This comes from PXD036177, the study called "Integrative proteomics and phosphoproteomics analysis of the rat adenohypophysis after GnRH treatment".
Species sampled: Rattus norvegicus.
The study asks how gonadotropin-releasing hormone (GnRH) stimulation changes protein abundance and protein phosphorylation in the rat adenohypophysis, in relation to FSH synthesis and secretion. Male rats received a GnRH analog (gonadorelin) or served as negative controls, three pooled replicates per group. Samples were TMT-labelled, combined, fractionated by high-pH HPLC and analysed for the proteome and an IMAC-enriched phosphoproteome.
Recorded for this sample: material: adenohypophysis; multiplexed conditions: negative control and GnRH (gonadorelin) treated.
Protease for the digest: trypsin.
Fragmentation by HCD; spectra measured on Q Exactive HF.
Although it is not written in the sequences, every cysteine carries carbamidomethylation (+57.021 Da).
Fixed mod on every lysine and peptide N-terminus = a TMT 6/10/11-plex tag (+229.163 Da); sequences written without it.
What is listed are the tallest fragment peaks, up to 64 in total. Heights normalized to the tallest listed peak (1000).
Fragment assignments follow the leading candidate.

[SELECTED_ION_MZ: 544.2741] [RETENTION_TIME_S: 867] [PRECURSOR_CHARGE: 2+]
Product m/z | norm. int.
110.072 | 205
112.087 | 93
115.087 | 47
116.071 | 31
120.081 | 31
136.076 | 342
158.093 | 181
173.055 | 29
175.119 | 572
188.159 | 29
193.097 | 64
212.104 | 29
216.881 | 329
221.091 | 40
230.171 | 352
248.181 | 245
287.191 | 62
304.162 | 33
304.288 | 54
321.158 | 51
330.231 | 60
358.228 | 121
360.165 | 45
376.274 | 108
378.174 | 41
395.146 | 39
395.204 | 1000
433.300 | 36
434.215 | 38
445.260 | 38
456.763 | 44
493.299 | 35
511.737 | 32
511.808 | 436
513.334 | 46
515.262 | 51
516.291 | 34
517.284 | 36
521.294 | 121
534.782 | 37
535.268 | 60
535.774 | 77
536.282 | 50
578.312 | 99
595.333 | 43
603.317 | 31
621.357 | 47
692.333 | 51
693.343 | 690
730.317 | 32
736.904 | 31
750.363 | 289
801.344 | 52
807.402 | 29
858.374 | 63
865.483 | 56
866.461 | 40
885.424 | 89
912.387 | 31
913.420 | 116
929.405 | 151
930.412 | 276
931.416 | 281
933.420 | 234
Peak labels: y1 +R 175.12, y3 +GY 395.20, y6 +YGD 730.32, y7 +A 801.34, b1 +G 287.19, b2 +A 358.23, b3 +Y 521.29, b4 +G 578.31, b5 +D 693.34, b6 +G 750.36, b7 +Y 913.42, y1-NH3 158.09, y2-NH3 321.16, y3-NH3 378.17, a2 330.23, a3 493.30, precursor-H2O++ 535.27, GD internal 173.06, YG-CO internal 193.10, YG internal 221.09, imm(R-NH3) 112.09, imm(Y) 136.08, whole tag 230.17, precursor-H2O++ 13C 535.77
Likeliest peptide: GAYGDGYR - 0.99
Modifications: only the fixed ones; Formula: C45[13C]4H71N12[15N]O15; Precursor error: +3.6 ppm; Bond coverage: 7 of 7; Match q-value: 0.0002; Species: Rattus norvegicus; Measured neutral mass: 1086.534 Da